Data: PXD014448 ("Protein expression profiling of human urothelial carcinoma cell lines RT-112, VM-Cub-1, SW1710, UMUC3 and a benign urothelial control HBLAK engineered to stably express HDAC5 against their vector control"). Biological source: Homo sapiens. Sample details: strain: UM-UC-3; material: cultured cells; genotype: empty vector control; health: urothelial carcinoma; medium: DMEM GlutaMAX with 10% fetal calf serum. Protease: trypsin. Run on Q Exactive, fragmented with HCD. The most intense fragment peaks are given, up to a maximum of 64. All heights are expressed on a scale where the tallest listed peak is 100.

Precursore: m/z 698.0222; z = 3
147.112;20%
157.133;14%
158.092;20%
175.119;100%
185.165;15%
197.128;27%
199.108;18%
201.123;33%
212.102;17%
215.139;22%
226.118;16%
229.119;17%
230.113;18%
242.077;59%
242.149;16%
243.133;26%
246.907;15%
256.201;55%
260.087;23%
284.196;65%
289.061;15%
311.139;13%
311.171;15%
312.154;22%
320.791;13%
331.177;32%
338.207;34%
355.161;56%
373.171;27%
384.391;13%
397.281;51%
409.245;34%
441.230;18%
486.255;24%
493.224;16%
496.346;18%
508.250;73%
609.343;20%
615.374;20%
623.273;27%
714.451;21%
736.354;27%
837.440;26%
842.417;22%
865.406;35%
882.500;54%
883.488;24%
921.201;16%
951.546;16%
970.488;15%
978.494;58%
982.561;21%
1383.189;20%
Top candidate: (+57.02)-DSLIQSLATQLELDGFER
Est. probability: 70%
Neutral mass: 2091.045 Da
Assignments: 158.092 y1-NH3; 175.119 y1; 226.118 y3++; 242.077 b2-H2O; 260.087 b2; 355.161 b3-H2O; 373.171 b3; 486.255 b4; 508.250 y4; 623.273 y5; 736.354 y6; 865.406 y7; 978.494 y8